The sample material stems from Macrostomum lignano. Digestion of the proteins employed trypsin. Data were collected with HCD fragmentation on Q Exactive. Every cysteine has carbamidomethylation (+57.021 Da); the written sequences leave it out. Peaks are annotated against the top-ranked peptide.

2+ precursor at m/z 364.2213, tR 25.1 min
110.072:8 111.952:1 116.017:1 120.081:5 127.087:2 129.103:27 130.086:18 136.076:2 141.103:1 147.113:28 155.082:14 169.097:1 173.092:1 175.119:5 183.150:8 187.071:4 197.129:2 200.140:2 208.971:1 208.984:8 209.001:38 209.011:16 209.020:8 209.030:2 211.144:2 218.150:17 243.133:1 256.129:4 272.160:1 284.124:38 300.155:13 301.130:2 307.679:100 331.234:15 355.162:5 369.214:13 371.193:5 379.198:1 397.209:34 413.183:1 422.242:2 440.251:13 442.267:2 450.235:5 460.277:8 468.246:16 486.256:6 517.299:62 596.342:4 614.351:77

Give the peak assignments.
[(129.103, "y1-H2O"), (130.086, "y1-NH3"), (147.113, "y1"), (183.150, "a2"), (187.071, "int DA"), (211.144, "b2"), (284.124, "int PDA"), (307.679, "y6^2"), (331.234, "y3"), (355.162, "int PDAA"), (369.214, "a4"), (371.193, "int DAAL"), (379.198, "b4-H2O"), (397.209, "b4"), (440.251, "a5"), (450.235, "b5-H2O"), (468.246, "b5"), (517.299, "y5"), (596.342, "y6-H2O"), (614.351, "y6")]

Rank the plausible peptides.
IPDAALK (good, 90%); or LPDAAIK (speculative, 5%)
These differ only by I and L, which have the same mass.

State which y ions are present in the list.
y1, y3, y5 and y6.

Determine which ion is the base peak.
m/z 307.679 represents y6^2, namely the last 6 residues (PDAALK), charge 2+.